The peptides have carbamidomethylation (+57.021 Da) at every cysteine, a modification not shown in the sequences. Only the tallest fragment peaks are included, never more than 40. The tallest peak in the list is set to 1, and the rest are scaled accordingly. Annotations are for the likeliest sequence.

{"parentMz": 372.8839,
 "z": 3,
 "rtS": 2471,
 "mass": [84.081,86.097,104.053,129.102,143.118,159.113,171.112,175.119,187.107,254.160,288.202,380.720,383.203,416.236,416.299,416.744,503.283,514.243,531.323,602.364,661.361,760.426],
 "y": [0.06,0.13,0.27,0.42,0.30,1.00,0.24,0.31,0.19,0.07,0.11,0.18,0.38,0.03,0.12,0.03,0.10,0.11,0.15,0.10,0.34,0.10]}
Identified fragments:
84.081	immonium K-NH3
143.118	internal VA-CO
159.113	a2
171.112	internal VA
175.119	y1
187.107	b2
380.720	y7++
416.236	y8++
661.361	y6
760.426	y7
Call: SVVAVGTEAKR
Assignment confidence: high
Mods: none
Mass error: -0.0 ppm
Matched intensity: 58%
Bonds covered: 5 of 10
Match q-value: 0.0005
Source protein: Cell shape-determining protein MreB (mreB, Q88PB7)
Location: 76-86
Residues the ladder does not order: S1-V2, G6-K10
Probable second peptide in the scan: RPEMADKLR, 3+, precursor 372.54. Ions: b2 254.160, y2 288.202, b3 383.203, y3 416.299, b4 514.243, y4 531.323, y5 602.364

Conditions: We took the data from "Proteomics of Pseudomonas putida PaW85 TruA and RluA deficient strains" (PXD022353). Sample origin: Pseudomonas putida KT2440. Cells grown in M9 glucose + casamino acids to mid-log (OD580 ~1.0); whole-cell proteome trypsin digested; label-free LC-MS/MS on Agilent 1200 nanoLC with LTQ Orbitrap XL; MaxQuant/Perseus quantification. Sample conditions: strain: PaW85 (KT2440 isogenic); material: whole cells; genotype: wild type; medium: M9 glucose + casamino acids; time: mid-log phase. The peptides come from proteins digested with trypsin. Spectra from LTQ Orbitrap XL.